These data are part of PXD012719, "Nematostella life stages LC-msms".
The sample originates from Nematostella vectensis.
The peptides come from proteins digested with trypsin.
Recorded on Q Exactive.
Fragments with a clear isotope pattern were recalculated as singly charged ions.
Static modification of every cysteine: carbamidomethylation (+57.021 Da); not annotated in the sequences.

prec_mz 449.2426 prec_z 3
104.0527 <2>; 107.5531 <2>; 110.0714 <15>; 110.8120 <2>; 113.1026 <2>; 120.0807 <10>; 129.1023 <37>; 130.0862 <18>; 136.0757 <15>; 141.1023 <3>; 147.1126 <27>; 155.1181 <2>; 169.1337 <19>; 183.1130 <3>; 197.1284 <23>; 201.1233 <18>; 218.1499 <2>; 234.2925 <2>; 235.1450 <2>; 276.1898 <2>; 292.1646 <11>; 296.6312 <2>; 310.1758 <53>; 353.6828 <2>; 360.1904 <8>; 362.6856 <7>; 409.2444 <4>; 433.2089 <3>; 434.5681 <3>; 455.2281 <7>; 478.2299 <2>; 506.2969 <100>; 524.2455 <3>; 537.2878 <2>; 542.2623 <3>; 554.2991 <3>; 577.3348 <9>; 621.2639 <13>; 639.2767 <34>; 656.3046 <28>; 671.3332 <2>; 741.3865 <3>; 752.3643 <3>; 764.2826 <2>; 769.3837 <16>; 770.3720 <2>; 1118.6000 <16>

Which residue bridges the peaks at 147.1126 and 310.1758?
The difference is 163.0632, which corresponds to tyrosine (Y), residue mass 163.0633.

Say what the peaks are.
147.1126 is y1, 310.1758 is y2, 409.2444 is y3, 506.2969 is y4, 577.3348 is y5, 292.1646 is b2, 455.2281 is b3, 542.2623 is b4, 656.3046 is b5, 769.3837 is b6, 129.1023 is y1-H2O, 130.0862 is y1-NH3, 524.2455 is b4-H2O, 639.2767 is b5-NH3, 752.3643 is b6-NH3, 169.1337 is PV-CO internal, 197.1284 is PV internal, 360.1904 is PVY internal, 478.2299 is YSNL internal, 136.0757 is Imm-Y

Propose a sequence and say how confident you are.
KYYSNLAPVYK
Estimated confidence: 0.99

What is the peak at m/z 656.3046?
The peak at m/z 656.3046 comes from b5, that is, the first 5 residues (KYYSN), charge 1+.

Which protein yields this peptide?
Failed axon connections homolog (NEMVEDRAFT_v1g98829, A7RZI7), residues 117 to 127.

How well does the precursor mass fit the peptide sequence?
Error in ppm: -1.3 (calculated m/z 449.2432).

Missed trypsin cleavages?
Count: 1. Location: after K1.